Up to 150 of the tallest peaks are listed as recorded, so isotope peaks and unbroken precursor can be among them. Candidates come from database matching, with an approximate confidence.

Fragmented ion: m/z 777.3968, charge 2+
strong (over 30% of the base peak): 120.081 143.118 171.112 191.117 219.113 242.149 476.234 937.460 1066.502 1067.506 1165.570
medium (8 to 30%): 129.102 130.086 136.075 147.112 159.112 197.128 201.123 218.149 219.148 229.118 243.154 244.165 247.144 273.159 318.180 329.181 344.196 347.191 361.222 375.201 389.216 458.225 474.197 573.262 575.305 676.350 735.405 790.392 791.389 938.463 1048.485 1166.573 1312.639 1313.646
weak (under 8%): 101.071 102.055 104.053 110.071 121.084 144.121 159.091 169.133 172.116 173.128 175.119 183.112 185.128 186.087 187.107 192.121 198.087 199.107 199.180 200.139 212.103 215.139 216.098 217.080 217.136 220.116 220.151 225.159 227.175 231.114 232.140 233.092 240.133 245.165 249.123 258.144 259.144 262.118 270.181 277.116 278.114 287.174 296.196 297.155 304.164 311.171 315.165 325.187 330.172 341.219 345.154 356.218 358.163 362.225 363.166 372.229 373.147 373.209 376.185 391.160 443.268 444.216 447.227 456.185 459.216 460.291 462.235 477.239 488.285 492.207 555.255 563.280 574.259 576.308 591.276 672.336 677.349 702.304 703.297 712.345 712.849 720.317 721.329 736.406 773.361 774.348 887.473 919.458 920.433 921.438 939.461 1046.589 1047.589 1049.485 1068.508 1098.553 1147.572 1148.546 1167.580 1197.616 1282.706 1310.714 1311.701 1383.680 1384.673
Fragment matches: 102.055: immonium E, 120.081: immonium F, 121.084: immonium F M+1, 129.102: y1-H2O, 130.086: y1-NH3, 143.118: a2, 144.121: a2 M+1, 147.112: y1, 171.112: b2, 172.116: b2 M+1, 185.128: int IA, 191.117: int AF-CO, 192.121: int AF-CO M+1, 198.087: int NT-H2O, 200.139: y2-H2O, 201.123: y2-NH3, 216.098: int NT, 218.149: y2, 219.113: int AF, 219.148: int FV-CO, 220.116: int AF M+1, 220.151: int FV-CO M+1, 229.118: int VE, 242.149: b3, 243.154: b3 M+1, 247.144: int FV, 249.123: int EF-CO, 262.118: int FN, 277.116: int EF, 297.155: int NTV-H2O, 315.165: int NTV, 318.180: int AFV, 329.181: y3-H2O, 345.154: int FNT-H2O, 347.191: y3, 358.163: int VEE, 361.222: a4, 362.225: a4 M+1, 363.166: int FNT, 373.147: int EFN-H2O, 376.185: int FVE, 389.216: b4, 391.160: int EFN, 458.225: y4-H2O, 460.291: a5, 462.235: int FNTV, 476.234: y4, 477.239: y4 M+1, 488.285: b5, 492.207: int EFNT, 575.305: y5, 576.308: y5 M+1, 676.350: y6, 677.349: y6 M+1, 773.361: y7-NH3, 790.392: y7, 791.389: y7 M+1, 919.458: y8-H2O, 920.433: y8-NH3, 921.438: y8-NH3 M+1, 937.460: y8, 938.463: y8 M+1, 939.461: y8 M+2, 1048.485: y9-H2O, 1049.485: y9-H2O M+1, 1066.502: y9, 1067.506: y9 M+1, 1068.508: y9 M+2, 1148.546: y10-NH3, 1165.570: y10, 1166.573: y10 M+1, 1167.580: y10 M+2, 1312.639: y11, 1313.646: y11 M+1, 1383.680: y12, 1384.673: y12 M+1
Best candidate: GIAFVEFNTVEEAK [0.99]
Chemical formula: C71H108N16O23; Explained intensity: 76%; Cleavages seen: 12 of 13; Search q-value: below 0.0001; Order not fixed by the main ion series: G1-I2

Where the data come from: Taxonomy: Drosophila melanogaster. The proteins were cleaved with trypsin. The peptide ions were fragmented by HCD; the mass spectrometer was Q Exactive.